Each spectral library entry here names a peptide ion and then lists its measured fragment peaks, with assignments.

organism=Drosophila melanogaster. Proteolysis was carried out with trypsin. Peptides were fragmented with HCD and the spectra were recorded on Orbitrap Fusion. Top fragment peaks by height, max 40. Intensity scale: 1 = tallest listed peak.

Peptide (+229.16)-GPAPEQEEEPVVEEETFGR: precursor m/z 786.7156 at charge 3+
169.1336 ... 0.23 <internal-PV-CO> | 175.1190 ... 0.12 <y1> | 197.1284 ... 0.18 <internal-PV>
227.1026 ... 0.11 <internal-PE> | 230.1701 ... 0.16 <cleaved tag> | 232.1403 ... 0.06 <y2>
241.0818 ... 0.18 <internal-EE-H2O> | 258.1083 ... 0.08 <internal-EQ> | 259.0923 ... 0.12 <internal-EE>
287.1915 ... 0.08 <b1> | 355.1609 ... 0.12 <internal-PEQ> | 358.2285 ... 0.08
379.2086 ... 0.06 <y3> | 427.2863 ... 0.23 <a3> | 455.2812 ... 1.00 <b3>
459.1905 ... 0.06 | 480.2563 ... 0.11 <y4> | 484.2036 ... 0.05 <internal-PEQE>
609.2989 ... 0.12 <y5> | 653.3819 ... 0.13 <a5> | 681.3768 ... 0.41 <b5>
738.3417 ... 0.18 <y6> | 781.4408 ... 0.07 <a6> | 809.4355 ... 0.23 <b6>
867.3843 ... 0.25 <y7> | 910.4833 ... 0.06 <a7> | 938.4784 ... 0.15 <b7>
966.4526 ... 0.32 <y8> | 1027.6099 ... 0.06 | 1039.5259 ... 0.05 <a8>
1065.5211 ... 0.10 <y9> | 1067.5210 ... 0.15 <b8> | 1103.5693 ... 0.06
1162.5735 ... 0.45 <y10> | 1163.5763 ... 0.46 <y10 isotope> | 1168.5677 ... 0.07 <a9>
1196.5625 ... 0.15 <b9> | 1216.6528 ... 0.05 | 1292.6187 ... 0.05
1418.7555 ... 0.08
Est. probability: 0.99

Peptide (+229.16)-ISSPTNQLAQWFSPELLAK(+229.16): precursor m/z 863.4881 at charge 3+
120.0808 ... 0.10 <immonium F> | 159.0916 ... 0.41 <immonium W> | 199.1076 ... 0.10 <internal-PT>
227.1024 ... 0.25 <internal-PE> | 230.1699 ... 0.34 <cleaved tag> | 243.1084 ... 0.12 <internal-NQ>
314.1341 ... 0.12 <internal-SPE> | 340.1861 ... 0.19 <internal-PEL> | 343.2536 ... 0.14 <b1>
349.2069 ... 0.09 | 376.2751 ... 0.61 <y1> | 406.2286 ... 0.18
423.7472 ... 0.11 | 430.2854 ... 0.12 <b2> | 447.3121 ... 0.80 <y2>
461.7443 ... 0.09 | 470.2577 ... 0.10 | 470.7487 ... 0.13
479.2630 ... 0.61 | 499.3072 ... 0.09 <b3-H2O> | 517.3175 ... 0.53 <b3>
535.8049 ... 0.22 | 560.3961 ... 0.58 <y3> | 673.4801 ... 0.36 <y4>
697.4074 ... 0.12 <b5-H2O> | 715.4182 ... 0.44 <b5> | 728.3925 ... 0.16
802.5223 ... 0.13 <y5> | 829.4608 ... 0.35 <b6> | 846.4878 ... 0.09
899.5755 ... 1.00 <y6> | 929.5247 ... 0.11 <a7> | 957.5192 ... 0.75 <b7>
986.6072 ... 0.62 <y7> | 1070.6031 ... 0.35 <b8> | 1133.6752 ... 0.37 <y8>
1141.6398 ... 0.40 <b9> | 1158.6669 ... 0.08 | 1269.6982 ... 0.37 <b10>
1319.7565 ... 0.10 <y9>
Est. probability: 0.99

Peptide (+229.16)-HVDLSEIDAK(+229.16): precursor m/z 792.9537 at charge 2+
173.1497 ... 0.06 | 175.1564 ... 0.04 | 176.1598 ... 0.09
186.1531 ... 0.04 | 188.1598 ... 0.07 | 229.1669 ... 0.03
230.1702 ... 1.00 <cleaved tag> | 339.2342 ... 0.22 <a1> | 367.2291 ... 0.66 <b1>
376.2757 ... 0.24 <y1> | 438.3028 ... 0.07 <a2> | 446.3096 ... 0.03
447.3129 ... 0.92 <y2> | 466.2977 ... 0.27 <b2> | 483.3244 ... 0.03
562.3403 ... 0.22 <y3> | 581.3248 ... 0.77 <b3> | 666.4144 ... 0.04 <a4>
675.4244 ... 0.16 <y4> | 694.4092 ... 0.16 <b4> | 763.4307 ... 0.04 <b5-H2O>
781.4416 ... 0.10 <b5> | 783.9493 ... 0.05 <precursor-H2O^2+> | 804.4673 ... 0.09 <y5>
882.4896 ... 0.05 <a6> | 891.4996 ... 0.21 <y6> | 910.4843 ... 0.21 <b6>
995.5740 ... 0.03 <a7> | 1004.5836 ... 0.27 <y7> | 1023.5682 ... 0.08 <b7>
1119.6105 ... 0.22 <y8> | 1138.5950 ... 0.28 <b8> | 1209.6327 ... 0.04 <b9>
1218.6792 ... 0.17 <y9> | 1227.6437 ... 0.03 | 1355.7385 ... 0.07
1409.7593 ... 0.03 | 1426.7759 ... 0.08 | 1427.7756 ... 0.16
1429.7831 ... 0.12
Est. probability: 0.99

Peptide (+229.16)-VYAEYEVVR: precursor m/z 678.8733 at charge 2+
136.0757 ... 0.27 <immonium Y> | 142.0975 ... 0.05 | 158.0924 ... 0.09 <y1-NH3>
175.1189 ... 0.68 <y1> | 188.1596 ... 0.07 | 230.1700 ... 1.00 <cleaved tag>
235.1075 ... 0.05 <internal-YA> | 257.1606 ... 0.16 <y2-NH3> | 274.1870 ... 0.08 <y2>
293.1129 ... 0.14 <internal-EY> | 301.2433 ... 0.38 <a1> | 329.2382 ... 0.40 <b1>
364.1500 ... 0.12 <internal-YAE> | 373.2553 ... 0.26 <y3> | 376.2753 ... 0.13
392.1811 ... 0.05 <internal-YEV> | 463.3072 ... 0.11 | 492.3015 ... 0.23 <b2>
493.1926 ... 0.06 <internal-AEYE> | 563.3386 ... 0.20 <b3> | 576.3915 ... 0.05
600.3552 ... 0.06 | 656.2560 ... 0.06 | 664.3864 ... 0.08 <a4>
665.3615 ... 0.30 <y5> | 692.3812 ... 0.72 <b4> | 729.3974 ... 0.11
794.4045 ... 0.07 <y6> | 800.4348 ... 0.06 | 827.4499 ... 0.07 <a5>
855.4446 ... 0.40 <b5> | 865.4410 ... 0.20 <y7> | 956.4925 ... 0.12 <a6>
984.4869 ... 0.78 <b6> | 1028.5039 ... 0.55 <y8> | 1083.5553 ... 0.21 <b7>
1127.5720 ... 0.19 | 1198.6091 ... 0.31 | 1199.6093 ... 0.65
1201.6163 ... 0.61
Est. probability: 0.99